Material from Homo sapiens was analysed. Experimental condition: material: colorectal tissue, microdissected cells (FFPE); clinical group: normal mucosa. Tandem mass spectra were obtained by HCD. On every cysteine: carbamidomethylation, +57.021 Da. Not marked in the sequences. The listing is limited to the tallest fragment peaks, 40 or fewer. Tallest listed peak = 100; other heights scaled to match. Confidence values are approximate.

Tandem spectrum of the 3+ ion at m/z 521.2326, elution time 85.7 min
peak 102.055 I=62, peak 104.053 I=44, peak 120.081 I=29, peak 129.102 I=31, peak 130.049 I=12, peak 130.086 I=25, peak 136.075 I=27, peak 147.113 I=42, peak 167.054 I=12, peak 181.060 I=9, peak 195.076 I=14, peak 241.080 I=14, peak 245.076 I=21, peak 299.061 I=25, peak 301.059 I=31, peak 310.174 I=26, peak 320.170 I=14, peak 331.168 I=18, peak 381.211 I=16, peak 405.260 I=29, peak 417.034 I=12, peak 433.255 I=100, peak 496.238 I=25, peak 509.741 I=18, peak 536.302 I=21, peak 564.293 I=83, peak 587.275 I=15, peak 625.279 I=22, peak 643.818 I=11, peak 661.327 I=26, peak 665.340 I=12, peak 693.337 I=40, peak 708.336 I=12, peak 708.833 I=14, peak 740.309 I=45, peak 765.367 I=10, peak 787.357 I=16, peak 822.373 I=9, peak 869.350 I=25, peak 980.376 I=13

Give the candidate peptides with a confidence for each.
1. RYLMEEDEDAYK, probability 99%

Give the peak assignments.
433.255 = b3 | 564.293 = b4 | 102.055 = E immonium | 740.309 = y6 | 104.053 = M immonium | 147.113 = y1 | 693.337 = b5 | 129.102 = y1-H2O | 405.260 = a3 | 136.075 = Y immonium | 310.174 = y2 | 130.086 = y1-NH3 | 496.238 = y4 | 869.350 = y7 | 625.279 = y5 | 536.302 = a4 | 245.076 = internal-ED | 381.211 = y3 | 320.170 = b2 | 980.376 = y8-H2O | 665.340 = a5 | 822.373 = b6

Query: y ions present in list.
y1, y2, y3, y4, y5, y6 and y7.

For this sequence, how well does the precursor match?
The expected m/z is 521.2328, making the error -0.4 ppm.